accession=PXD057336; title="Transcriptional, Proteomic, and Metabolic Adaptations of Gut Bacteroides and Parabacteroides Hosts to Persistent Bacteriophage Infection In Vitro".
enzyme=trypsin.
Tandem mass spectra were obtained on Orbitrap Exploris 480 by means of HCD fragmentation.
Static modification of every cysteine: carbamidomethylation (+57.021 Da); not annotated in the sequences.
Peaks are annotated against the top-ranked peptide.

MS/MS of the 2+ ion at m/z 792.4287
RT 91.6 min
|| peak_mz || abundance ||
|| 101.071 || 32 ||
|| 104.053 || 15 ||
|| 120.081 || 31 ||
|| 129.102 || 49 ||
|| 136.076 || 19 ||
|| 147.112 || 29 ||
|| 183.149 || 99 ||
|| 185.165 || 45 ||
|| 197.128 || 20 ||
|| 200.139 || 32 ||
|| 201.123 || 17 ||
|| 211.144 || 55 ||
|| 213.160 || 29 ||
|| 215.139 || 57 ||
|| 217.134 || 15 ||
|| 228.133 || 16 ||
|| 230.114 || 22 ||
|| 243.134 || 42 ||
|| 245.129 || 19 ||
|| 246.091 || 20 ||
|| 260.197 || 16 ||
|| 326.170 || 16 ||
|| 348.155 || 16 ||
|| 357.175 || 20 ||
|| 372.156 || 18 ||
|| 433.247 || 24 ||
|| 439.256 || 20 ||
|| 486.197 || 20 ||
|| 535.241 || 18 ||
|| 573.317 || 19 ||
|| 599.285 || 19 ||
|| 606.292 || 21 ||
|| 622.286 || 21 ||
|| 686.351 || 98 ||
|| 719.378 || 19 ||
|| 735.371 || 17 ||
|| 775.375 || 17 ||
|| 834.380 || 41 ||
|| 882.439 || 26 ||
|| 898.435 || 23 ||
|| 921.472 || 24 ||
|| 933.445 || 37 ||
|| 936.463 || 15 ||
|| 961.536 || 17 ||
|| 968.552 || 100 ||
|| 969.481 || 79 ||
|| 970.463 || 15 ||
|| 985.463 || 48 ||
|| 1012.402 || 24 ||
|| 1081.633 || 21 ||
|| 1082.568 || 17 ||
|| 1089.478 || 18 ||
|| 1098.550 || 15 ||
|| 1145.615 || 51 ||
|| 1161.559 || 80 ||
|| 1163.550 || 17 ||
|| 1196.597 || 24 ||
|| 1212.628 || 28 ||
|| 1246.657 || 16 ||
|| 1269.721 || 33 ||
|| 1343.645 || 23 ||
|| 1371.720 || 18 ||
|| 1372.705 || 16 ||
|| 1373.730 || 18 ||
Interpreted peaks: 147.112 = y1; 834.380 = y8; 933.445 = y9; 1161.559 = y11; 686.351 = y13++; 213.160 = b2; 129.102 = y1-H2O; 185.165 = a2
Potential peptides:
  LVPIN(deam)LVADICGNGK: 75%